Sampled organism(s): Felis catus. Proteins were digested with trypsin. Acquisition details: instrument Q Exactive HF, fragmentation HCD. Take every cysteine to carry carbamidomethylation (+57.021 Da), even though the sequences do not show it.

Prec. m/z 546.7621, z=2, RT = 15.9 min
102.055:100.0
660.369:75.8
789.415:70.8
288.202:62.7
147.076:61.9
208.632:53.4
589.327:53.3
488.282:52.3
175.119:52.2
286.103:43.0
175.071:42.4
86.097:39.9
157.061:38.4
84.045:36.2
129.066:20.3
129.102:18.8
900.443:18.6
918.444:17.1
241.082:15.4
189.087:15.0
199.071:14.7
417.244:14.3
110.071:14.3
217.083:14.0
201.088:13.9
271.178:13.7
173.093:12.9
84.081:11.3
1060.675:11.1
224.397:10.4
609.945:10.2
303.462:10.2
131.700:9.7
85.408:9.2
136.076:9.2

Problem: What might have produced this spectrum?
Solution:
1) SSEEATAEIR	99%

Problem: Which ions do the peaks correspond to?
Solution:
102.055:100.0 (imm E)
660.369:75.8 (y6)
789.415:70.8 (y7)
288.202:62.7 (y2)
147.076:61.9 (a2)
208.632:53.4 (?)
589.327:53.3 (y5)
488.282:52.3 (y4)
175.119:52.2 (y1)
286.103:43.0 (b3-H2O)
175.071:42.4 (b2)
86.097:39.9 (imm L/I)
157.061:38.4 (b2-H2O)
84.045:36.2 (imm E-H2O)
129.066:20.3 (?)
129.102:18.8 (?)
900.443:18.6 (y8-H2O)
918.444:17.1 (y8)
241.082:15.4 (?)
189.087:15.0 (int. SE-CO)
199.071:14.7 (int. SE-H2O)
417.244:14.3 (y3)
110.071:14.3 (?)
217.083:14.0 (int. SE)
201.088:13.9 (int. EA)
271.178:13.7 (y2-NH3)
173.093:12.9 (int. AT)
84.081:11.3 (?)
1060.675:11.1 (?)
224.397:10.4 (?)
609.945:10.2 (?)
303.462:10.2 (?)
131.700:9.7 (?)
85.408:9.2 (?)
136.076:9.2 (?)